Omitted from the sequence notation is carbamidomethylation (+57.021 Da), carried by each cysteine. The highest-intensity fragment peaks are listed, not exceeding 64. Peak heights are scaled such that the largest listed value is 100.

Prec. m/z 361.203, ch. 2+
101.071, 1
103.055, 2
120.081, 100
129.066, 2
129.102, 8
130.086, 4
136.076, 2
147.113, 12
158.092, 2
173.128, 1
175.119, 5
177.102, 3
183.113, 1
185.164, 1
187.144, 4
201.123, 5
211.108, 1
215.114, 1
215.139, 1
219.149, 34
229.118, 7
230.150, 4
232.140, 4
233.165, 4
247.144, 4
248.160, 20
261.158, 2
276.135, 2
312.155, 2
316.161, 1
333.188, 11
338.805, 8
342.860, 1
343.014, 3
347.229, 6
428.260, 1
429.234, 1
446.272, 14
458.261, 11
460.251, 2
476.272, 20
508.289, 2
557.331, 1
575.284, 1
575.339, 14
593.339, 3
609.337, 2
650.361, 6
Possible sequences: {"AGFLTGR": 0.99}
PTMs: none
Chemical formula: C32H52N10O9
Monoisotopic mass: 720.3919 Da
Intensity explained: 47%
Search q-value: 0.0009
Taxon: Mycobacterium tuberculosis
Residues the ladder does not order: none
Peak labels:
a2	101.071
imm. F	120.081
b2	129.066
y1-NH3	158.092
y1	175.119
LT-CO internal	187.144
y2-NH3	215.114
LT internal	215.139
y2	232.140
FL-CO internal	233.165
FL internal	261.158
b3	276.135
y3-NH3	316.161
y3	333.188
y4-H2O	428.260
y4	446.272
y5	593.339
y6	650.361

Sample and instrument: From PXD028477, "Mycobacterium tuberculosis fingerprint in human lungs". Organisms in this study: Homo sapiens and Mycobacterium tuberculosis H37Rv. Experimental condition: material: exhaled breath condensate; extract: total protein, trypsin digest. Peptides were generated by digestion with trypsin. Data were collected on Q Exactive HF-X.